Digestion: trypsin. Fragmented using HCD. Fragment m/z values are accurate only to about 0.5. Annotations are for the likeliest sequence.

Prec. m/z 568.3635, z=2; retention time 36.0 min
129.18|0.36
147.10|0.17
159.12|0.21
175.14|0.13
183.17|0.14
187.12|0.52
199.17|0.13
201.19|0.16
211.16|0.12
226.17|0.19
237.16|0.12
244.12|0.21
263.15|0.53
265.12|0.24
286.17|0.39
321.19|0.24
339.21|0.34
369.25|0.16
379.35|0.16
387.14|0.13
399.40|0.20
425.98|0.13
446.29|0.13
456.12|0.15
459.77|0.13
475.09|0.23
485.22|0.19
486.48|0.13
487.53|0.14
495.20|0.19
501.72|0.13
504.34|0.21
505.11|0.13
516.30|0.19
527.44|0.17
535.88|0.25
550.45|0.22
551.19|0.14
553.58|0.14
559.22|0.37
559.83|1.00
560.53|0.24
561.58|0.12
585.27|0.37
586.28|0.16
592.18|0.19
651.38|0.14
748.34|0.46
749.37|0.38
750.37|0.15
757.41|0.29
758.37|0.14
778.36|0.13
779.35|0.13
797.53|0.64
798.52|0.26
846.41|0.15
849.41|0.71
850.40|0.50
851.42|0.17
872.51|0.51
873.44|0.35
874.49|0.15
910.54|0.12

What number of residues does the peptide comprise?
The peptide is 10 residues long.

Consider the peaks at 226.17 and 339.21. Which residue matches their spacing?
The gap comes to 113.04. The residue that fits is leucine or isoleucine (L/I), residue mass 113.08.

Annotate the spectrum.
mz,ion
147.10,y1
485.22,y4
797.53,y7
399.40,y7^2
910.54,y8
504.34,y9^2
226.17,b2
339.21,b3
651.38,b6
748.34,b7
129.18,y1-H2O
321.19,b3-H2O
559.22,precursor-H2O^2
798.52,y7 isotope

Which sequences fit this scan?
* KPIPSKPQLK [98%]